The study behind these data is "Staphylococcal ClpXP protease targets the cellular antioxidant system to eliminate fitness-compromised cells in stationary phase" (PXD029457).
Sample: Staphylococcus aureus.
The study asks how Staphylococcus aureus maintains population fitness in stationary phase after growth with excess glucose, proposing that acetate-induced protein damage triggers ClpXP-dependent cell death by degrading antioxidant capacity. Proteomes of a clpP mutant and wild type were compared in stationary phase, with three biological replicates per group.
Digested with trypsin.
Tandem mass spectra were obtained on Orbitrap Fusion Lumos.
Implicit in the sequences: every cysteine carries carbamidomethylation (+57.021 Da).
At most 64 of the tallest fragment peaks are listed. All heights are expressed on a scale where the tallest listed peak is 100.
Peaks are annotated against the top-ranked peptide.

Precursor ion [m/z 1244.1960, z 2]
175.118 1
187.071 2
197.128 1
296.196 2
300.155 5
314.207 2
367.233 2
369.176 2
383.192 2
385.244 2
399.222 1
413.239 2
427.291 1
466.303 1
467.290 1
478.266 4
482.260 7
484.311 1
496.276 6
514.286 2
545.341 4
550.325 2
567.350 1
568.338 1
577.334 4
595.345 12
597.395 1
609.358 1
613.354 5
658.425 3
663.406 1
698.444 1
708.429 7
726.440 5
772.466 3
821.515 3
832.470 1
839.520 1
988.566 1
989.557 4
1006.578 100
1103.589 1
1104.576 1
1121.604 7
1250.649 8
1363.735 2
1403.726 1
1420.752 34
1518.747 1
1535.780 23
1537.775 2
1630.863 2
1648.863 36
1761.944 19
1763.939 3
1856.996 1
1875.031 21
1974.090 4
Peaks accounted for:
- y1, 175.118
- y5, 545.341
- y6, 658.425
- y7, 772.466
- y9, 1006.578
- y10, 1121.604
- y11, 1250.649
- y12, 1363.735
- y13, 1420.752
- y14, 1535.780
- y15, 1648.863
- y16, 1761.944
- y17, 1875.031
- y18, 1974.090
- b2, 187.071
- b3, 300.155
- b4, 413.239
- b5, 514.286
- b6, 613.354
- b7, 726.440
- b8, 839.520
- y9-H2O, 988.566
- y9-NH3, 989.557
- y10-H2O, 1103.589
- y10-NH3, 1104.576
- y13-NH3, 1403.726
- y14-NH3, 1518.747
- y15-H2O, 1630.863
- b5-H2O, 496.276
- b6-H2O, 595.345
- b7-H2O, 708.429
- b8-H2O, 821.515
- a4, 385.244
- a7, 698.444
- LTV-H2O internal, 296.196
- LTV internal, 314.207
- ILDG internal, 399.222
- LLTV internal, 427.291
Proposed peptides:
1) EGLLTVLILDGLEDPHNLGSILR	very strong
Modified residues: none; Calculated mass: 2486.3744 Da; Neutral mass: 2486.377 Da; Order not fixed by the main ion series: E1-G2, P15-H16, G19-L22